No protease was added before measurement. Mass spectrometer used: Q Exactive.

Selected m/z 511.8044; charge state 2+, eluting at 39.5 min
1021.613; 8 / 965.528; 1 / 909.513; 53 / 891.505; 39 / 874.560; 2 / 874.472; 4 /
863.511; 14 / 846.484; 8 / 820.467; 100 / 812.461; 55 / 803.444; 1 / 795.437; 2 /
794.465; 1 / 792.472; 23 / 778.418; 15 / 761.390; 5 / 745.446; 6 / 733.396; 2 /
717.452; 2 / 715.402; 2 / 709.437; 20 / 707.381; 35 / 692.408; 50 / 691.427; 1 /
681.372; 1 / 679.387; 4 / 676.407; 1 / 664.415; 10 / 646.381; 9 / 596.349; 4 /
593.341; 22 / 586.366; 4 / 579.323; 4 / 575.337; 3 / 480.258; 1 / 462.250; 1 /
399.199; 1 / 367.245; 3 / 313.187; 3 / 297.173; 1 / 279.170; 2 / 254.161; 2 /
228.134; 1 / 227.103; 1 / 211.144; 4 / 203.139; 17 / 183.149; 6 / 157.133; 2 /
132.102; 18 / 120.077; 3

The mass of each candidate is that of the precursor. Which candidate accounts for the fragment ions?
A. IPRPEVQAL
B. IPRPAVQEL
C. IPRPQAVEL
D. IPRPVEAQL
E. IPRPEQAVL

A, namely IPRPEVQAL. Matches (b and y ions) = 11 for A, 6 for B, 6 for C, 7 for D and 8 for E.

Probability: 0.99
Assignments: {"b7": 820.467, "y7": 812.461, "y8": 909.513, "b6": 692.408, "b8": 891.505, "int. PRPEVQ": 707.381, "a7": 792.472, "b5": 593.341, "y1": 132.102, "y2": 203.139, "a8": 863.511, "a6": 664.415, "a2": 183.149, "b2": 211.144, "int. PRPEV": 579.323, "b8-17": 874.472, "b3": 367.245, "y3-18": 313.187, "int. PR": 254.161, "y7-17": 795.437, "int. PRPE": 480.258, "int. VQ": 228.134, "b5^2": 297.173, "b7-17": 803.444, "int. PE": 227.103}